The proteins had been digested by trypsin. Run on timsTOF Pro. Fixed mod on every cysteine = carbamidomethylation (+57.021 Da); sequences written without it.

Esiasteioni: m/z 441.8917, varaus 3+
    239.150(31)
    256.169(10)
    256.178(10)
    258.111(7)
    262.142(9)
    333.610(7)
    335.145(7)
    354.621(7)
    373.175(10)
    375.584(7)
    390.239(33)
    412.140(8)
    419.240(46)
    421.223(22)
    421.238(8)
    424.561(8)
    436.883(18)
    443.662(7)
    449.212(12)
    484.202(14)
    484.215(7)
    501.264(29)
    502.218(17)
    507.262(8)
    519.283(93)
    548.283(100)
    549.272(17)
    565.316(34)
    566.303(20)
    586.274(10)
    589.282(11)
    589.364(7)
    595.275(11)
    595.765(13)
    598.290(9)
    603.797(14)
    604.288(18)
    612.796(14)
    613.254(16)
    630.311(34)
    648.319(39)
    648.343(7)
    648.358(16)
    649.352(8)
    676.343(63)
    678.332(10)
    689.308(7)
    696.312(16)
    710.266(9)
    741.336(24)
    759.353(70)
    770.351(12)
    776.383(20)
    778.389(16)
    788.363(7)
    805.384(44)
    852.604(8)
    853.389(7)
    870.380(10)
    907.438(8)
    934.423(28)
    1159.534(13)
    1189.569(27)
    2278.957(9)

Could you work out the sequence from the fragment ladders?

The precursor at m/z 441.8917, charge 3+, has a neutral mass of 1322.653 Da.

y series, reading in from the C-terminus, initial value water plus a proton (19.018):
y2 262.142: +243.124 = a gap that fits D + K, or R + S (order open)
y3 390.239: +128.097 = K
y4 519.283: +129.044 = E
y5 648.319: +129.036 = E
y6 776.383: +128.064 = Q
The last y ion falls 547.28 short of MH+, which corresponds to an unresolved gap

We read the b series from the N-terminus, starting from a proton (1.007):
b2 256.178: +255.171 = a gap that fits R + V (order open)
b3 419.240: +163.062 = Y
b4 548.283: +129.043 = E
b5 676.343: +128.060 = Q
b6 805.384: +129.041 = E
b7 934.423: +129.039 = E
Last b ion to MH+ minus water: 371.23 = an unresolved gap

Reading, N- to C-terminus: [255.171 Da]YEQEEK[243.124 Da] (unresolved stretches are given as masses).

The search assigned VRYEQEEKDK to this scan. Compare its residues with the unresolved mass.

255.171 = VR (calculated 255.170)
243.124 = DK (calculated 243.122)
The peptide's calculated mass is 1322.647 Da.

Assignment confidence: 0.99
Ion assignments: b(2)-NH3 at 239.15; b(2) at 256.18; EQ internal at 258.11; y(2) at 262.14; EKD internal at 373.18; y(3) at 390.24; b(3) at 419.24; RYE internal at 449.21; y(4)-H2O at 501.26; EEKD internal at 502.22; y(4) at 519.28; b(4) at 548.28; b(9)^2+ at 589.28; y(9)-H2O^2+ at 603.80; y(9)-NH3^2+ at 604.29; y(9)^2+ at 612.80; y(5)-H2O at 630.31; y(5) at 648.32; b(5) at 676.34; y(6)-NH3 at 759.35; y(6) at 776.38; b(6)-NH3 at 788.36; b(6) at 805.38; b(7) at 934.42; b(9)-H2O at 1159.53